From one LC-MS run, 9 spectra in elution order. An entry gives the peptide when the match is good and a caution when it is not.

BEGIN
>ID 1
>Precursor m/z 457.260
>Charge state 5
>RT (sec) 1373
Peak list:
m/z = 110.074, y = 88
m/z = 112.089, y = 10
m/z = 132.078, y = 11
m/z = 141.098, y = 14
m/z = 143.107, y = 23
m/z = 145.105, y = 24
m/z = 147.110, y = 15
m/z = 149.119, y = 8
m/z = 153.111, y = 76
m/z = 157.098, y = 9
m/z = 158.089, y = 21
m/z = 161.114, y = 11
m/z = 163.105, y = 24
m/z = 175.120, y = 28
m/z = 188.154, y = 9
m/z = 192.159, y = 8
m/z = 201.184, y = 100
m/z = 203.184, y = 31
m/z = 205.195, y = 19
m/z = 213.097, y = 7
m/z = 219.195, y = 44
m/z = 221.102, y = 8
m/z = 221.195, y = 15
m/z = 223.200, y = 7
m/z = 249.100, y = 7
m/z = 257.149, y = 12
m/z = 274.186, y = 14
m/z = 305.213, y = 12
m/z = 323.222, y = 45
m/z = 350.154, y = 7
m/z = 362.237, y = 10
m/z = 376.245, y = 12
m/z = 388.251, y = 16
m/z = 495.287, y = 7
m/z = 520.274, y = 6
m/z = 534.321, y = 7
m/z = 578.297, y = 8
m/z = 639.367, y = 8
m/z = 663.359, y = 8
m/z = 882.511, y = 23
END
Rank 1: [iTRAQ8plex]-LHGTGSLPPLGSWRSGLSR [30%]
Peaks accounted for: immonium H (110.074) | y1-NH3 (158.089) | y1 (175.120) | intact tag (305.213) | b8(2+) (534.321) | b10(2+) (639.367) | b14(2+) (882.511)

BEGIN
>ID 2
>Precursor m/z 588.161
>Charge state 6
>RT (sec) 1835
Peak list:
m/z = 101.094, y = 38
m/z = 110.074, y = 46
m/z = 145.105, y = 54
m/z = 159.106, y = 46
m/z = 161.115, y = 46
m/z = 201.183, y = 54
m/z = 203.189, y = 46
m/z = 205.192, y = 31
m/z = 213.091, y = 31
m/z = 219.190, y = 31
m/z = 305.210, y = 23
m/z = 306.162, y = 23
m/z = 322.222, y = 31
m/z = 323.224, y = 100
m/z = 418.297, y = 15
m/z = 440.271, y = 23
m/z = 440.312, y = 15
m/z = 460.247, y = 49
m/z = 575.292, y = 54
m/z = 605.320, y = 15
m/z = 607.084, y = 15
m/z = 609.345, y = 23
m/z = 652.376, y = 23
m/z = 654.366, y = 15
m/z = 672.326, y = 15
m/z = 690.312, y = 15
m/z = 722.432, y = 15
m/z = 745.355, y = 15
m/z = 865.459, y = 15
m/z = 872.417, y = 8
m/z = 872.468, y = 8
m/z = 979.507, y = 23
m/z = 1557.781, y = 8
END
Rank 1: no confident match

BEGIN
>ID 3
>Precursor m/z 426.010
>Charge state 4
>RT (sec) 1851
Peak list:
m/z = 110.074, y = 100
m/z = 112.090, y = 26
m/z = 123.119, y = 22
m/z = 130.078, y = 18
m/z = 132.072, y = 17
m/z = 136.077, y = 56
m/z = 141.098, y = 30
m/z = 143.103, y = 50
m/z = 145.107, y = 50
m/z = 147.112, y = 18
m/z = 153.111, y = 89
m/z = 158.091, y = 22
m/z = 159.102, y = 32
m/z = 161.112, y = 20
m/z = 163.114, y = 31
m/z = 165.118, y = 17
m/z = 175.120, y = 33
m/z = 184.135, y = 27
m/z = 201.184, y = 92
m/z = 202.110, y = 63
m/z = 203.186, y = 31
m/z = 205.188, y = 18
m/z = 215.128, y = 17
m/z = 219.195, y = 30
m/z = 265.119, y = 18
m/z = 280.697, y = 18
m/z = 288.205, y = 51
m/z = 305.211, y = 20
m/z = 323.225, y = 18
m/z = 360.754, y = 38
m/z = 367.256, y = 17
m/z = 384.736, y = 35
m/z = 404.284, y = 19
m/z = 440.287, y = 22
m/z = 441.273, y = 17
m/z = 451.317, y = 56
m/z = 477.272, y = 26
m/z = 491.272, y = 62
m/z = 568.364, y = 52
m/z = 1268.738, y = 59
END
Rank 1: [iTRAQ8plex]-VREYELRK[iTRAQ8plex] [35%] or [iTRAQ8plex]-VYREELK[iTRAQ8plex]R [15%]
Different peptides fit this precursor.
Peaks accounted for, assuming the first: immonium Y (136.077) | b2(2+) (280.697) | y3(2+) (360.754) | b1 (404.284) | y1 (451.317) | b5(2+) (491.272)

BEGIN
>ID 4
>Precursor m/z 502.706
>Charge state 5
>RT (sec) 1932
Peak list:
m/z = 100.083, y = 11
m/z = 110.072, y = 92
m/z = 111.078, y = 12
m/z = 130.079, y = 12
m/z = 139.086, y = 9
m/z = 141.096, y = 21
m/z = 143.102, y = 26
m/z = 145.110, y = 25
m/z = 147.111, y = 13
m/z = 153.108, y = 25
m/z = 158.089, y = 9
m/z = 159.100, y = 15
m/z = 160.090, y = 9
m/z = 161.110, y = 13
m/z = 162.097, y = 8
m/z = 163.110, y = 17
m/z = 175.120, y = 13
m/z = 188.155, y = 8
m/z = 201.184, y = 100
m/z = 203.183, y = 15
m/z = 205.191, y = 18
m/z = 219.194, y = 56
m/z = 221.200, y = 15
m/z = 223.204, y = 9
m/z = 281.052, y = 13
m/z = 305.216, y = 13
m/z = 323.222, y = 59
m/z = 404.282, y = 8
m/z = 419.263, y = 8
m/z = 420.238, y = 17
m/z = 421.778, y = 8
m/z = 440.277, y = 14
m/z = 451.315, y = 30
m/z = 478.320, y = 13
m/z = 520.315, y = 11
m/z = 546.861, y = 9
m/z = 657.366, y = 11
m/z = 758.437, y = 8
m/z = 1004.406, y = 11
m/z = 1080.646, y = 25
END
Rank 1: no confident match

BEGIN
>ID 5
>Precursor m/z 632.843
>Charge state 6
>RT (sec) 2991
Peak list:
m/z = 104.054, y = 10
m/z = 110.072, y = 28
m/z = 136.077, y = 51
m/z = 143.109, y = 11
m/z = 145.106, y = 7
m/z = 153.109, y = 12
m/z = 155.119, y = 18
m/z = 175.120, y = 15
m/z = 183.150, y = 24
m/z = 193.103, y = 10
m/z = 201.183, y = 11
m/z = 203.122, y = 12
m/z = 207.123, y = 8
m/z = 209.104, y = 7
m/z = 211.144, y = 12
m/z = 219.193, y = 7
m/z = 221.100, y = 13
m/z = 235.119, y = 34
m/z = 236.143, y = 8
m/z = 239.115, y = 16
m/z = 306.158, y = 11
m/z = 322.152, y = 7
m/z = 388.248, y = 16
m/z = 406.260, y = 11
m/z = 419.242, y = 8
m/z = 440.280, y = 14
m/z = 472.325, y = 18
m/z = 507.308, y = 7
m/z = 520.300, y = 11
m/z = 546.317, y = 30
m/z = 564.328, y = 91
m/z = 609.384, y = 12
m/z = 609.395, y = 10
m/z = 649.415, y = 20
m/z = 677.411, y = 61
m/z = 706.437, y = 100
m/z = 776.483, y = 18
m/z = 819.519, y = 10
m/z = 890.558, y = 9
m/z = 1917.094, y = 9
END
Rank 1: [iTRAQ8plex]-GAVIEHVDHSGMRPLDRAIGC[Methylthio]RNTSVVVALLR [60%]
Peaks accounted for: immonium M (104.054) | immonium H (110.072) | y1 (175.120) | y4 (472.325)

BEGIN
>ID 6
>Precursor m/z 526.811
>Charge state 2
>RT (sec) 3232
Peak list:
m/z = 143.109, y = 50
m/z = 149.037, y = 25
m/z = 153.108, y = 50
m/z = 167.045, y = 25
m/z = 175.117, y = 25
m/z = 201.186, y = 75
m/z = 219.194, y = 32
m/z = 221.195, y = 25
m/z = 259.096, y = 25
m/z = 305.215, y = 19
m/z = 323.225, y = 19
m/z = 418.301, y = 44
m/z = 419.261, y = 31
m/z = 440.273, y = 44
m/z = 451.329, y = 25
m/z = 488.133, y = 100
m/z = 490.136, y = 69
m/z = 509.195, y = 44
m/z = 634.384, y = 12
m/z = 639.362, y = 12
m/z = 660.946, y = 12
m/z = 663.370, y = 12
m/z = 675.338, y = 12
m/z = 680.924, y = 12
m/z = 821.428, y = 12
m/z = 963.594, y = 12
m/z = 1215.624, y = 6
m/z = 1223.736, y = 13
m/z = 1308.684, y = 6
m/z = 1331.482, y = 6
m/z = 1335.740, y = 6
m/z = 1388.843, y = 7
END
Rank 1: unassigned

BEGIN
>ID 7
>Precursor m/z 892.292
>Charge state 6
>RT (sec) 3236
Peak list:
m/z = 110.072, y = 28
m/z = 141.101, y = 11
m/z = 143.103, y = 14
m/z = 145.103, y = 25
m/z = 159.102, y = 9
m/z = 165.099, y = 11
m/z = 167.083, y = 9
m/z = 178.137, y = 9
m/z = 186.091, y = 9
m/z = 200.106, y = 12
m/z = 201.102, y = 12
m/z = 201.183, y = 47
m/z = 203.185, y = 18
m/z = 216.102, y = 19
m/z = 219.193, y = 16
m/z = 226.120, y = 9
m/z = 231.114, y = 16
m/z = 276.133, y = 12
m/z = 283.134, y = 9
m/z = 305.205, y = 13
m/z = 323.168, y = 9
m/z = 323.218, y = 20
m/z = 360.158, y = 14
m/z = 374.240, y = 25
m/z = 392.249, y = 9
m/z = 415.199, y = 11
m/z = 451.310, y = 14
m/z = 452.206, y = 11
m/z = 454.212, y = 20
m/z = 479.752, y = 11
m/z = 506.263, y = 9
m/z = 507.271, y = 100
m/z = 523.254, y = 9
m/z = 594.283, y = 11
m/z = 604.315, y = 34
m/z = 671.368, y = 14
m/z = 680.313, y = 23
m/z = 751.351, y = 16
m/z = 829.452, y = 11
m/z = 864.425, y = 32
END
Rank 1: no confident match

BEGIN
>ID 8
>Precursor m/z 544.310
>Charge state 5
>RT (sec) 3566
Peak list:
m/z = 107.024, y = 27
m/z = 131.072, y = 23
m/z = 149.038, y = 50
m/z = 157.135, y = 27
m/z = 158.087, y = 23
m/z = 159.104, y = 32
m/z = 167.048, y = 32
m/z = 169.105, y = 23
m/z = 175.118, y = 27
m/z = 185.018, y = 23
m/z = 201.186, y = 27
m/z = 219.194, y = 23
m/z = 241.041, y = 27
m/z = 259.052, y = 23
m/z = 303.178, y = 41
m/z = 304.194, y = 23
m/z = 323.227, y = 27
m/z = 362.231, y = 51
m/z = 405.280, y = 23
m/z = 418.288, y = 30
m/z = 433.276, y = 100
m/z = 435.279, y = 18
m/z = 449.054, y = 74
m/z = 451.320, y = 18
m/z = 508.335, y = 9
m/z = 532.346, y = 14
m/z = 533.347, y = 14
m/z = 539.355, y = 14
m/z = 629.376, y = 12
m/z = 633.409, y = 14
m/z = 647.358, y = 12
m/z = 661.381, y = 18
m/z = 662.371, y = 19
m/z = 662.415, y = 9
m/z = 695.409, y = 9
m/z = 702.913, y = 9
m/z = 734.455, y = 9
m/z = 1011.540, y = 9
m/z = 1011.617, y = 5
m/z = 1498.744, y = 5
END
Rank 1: no reliable match

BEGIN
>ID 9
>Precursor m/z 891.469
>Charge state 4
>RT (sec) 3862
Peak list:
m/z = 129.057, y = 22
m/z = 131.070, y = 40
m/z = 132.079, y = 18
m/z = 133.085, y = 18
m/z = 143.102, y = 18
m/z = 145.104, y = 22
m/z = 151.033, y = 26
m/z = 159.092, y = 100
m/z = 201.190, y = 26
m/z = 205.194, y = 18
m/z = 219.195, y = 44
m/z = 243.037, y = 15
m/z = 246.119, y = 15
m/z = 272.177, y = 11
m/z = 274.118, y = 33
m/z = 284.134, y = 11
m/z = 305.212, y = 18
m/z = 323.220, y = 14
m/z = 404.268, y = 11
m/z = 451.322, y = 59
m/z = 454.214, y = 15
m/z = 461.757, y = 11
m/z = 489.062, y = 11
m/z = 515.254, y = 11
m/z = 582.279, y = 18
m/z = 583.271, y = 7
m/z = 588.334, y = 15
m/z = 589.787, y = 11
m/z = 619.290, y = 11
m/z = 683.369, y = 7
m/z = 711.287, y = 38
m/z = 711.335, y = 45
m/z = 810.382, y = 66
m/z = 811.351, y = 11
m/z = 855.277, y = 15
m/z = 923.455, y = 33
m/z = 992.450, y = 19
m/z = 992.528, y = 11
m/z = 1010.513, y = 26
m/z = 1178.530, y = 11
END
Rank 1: unassigned

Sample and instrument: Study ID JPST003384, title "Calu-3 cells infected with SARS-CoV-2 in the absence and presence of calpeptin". Taxonomy: Homo sapiens. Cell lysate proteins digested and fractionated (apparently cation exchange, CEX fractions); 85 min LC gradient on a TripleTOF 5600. Experimental condition: strain: Calu-3; material: cells. Protein digestion was performed with trypsin. Acquisition was done on TripleTOF 5600.